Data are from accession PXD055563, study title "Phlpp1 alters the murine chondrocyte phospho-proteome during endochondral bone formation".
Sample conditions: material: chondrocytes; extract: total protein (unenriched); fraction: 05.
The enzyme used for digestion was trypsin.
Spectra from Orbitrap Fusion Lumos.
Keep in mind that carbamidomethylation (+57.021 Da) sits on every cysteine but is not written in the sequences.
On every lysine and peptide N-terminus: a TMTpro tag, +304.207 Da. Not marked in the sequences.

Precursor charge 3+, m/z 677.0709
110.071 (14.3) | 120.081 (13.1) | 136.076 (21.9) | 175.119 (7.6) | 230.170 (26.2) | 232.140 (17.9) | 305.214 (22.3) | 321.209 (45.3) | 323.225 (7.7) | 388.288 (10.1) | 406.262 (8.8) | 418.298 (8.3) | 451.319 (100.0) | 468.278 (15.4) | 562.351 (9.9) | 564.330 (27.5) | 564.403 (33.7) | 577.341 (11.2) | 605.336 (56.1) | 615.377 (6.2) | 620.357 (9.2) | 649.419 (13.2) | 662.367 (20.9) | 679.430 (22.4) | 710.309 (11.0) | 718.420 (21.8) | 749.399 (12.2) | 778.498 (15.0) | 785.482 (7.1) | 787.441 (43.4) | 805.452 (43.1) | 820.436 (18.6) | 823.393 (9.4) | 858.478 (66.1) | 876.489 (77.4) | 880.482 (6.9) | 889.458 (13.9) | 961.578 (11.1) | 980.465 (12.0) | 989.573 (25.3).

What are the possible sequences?
YHISALYVVDLK
Confidence in the match: 0.99

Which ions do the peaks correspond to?
110.071 imm H, 136.076 imm Y, 305.214 tag ion, 451.319 y1, 468.278 b1, 564.403 y2, 577.341 a2, 605.336 b2, 679.430 y3, 718.420 b3, 778.498 y4, 787.441 b4-H2O, 805.452 b4, 858.478 b5-H2O, 876.489 b5, 961.578 a6, 989.573 b6

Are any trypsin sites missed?
None were missed.

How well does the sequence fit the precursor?
m/z (calc) = 677.0708; error = +0.2 ppm.

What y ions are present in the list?
y1, y2, y3 and y4.

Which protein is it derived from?
UDP-glucose:glycoprotein glucosyltransferase 1 (Uggt1, Q6P5E4), residues 1412 to 1423; number of other genes with the same peptide: 1.